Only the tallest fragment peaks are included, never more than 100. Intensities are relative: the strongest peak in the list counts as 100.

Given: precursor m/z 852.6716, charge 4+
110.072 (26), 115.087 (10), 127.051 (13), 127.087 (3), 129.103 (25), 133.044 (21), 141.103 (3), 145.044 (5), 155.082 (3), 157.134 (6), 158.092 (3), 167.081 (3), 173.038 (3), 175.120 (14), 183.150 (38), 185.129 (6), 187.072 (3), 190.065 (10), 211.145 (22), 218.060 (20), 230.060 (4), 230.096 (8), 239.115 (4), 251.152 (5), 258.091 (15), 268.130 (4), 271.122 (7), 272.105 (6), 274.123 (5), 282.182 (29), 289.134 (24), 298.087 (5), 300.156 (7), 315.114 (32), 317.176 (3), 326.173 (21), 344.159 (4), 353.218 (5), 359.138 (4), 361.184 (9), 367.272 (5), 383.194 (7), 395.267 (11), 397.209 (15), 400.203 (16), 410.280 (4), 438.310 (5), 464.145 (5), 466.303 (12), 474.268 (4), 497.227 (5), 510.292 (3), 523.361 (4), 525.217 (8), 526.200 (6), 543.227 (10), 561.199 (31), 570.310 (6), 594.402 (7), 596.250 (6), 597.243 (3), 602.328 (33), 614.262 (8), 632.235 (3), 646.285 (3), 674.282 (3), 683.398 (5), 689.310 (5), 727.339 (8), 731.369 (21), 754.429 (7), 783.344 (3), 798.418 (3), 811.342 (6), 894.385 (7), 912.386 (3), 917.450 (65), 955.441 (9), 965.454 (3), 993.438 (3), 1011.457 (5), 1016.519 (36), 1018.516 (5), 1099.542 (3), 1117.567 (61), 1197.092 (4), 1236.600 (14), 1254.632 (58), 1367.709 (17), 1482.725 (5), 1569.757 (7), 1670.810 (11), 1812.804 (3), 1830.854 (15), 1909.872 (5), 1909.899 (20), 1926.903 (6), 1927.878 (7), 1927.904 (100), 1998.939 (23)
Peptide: C[+57.0215]GPLDAIC[+57.0215]KPLALAPC[+57.0215]TSDIHTVWEGAIGER [99%]
Precursor mass error: +3.0 ppm
Share of listed intensity explained: 80%
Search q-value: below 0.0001
Protein match: NAD(P)-dependent alcohol dehydrogenase (adh, A0A0B7H1Q9)
Residues: 22-52
Identified fragments: 110.07 H immonium | 127.09 internal GP-CO | 133.04 a1 | 155.08 internal GP | 157.13 internal AI-CO | 158.09 y1-NH3 | 175.12 y1 | 183.15 internal PL-CO | 185.13 internal AI | 187.07 internal DA | 190.07 a2 | 211.15 internal PL | 218.06 b2 | 230.10 internal PC[+57.0215]-CO | 239.12 internal HT | 251.15 internal IH | 258.09 internal PC[+57.0215] | 274.12 internal IC[+57.0215] | 282.18 internal PLA | 289.13 internal C[+57.0215]K | 300.16 internal LDA | 315.11 b3 | 326.17 internal PLD | 344.16 y3-NH3 | 353.22 internal ALAP | 359.14 internal PC[+57.0215]T | 361.18 y3 | 383.19 internal GPLD | 395.27 internal PLAL | 397.21 internal PLDA | 410.28 internal KPLA | 464.15 internal C[+57.0215]TSD | 466.30 internal PLALA | 474.27 y4 | 510.29 internal PLDAI | 525.22 b5-H2O | 543.23 b5 | 561.20 internal PC[+57.0215]TSD | 596.25 b6-H2O | 602.33 y6 | 614.26 b6 | 674.28 internal PC[+57.0215]TSDI | 727.34 b7 | 731.37 y7 | 917.45 y8 | 955.44 y17-H2O^2 | 1016.52 y9 | 1117.57 y10 | 1197.09 y22^2 | 1254.63 y11 | 1367.71 y12 | 1482.73 y13 | 1569.76 y14 | 1670.81 y15 | 1830.85 y16 | 1909.90 y17-H2O | 1927.90 y17 | 1998.94 y18

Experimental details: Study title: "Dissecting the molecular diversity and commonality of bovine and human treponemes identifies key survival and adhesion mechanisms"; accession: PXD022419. Sample details: material: cell pellet. Proteins were cut into peptides with trypsin. Acquisition instrument: Q Exactive.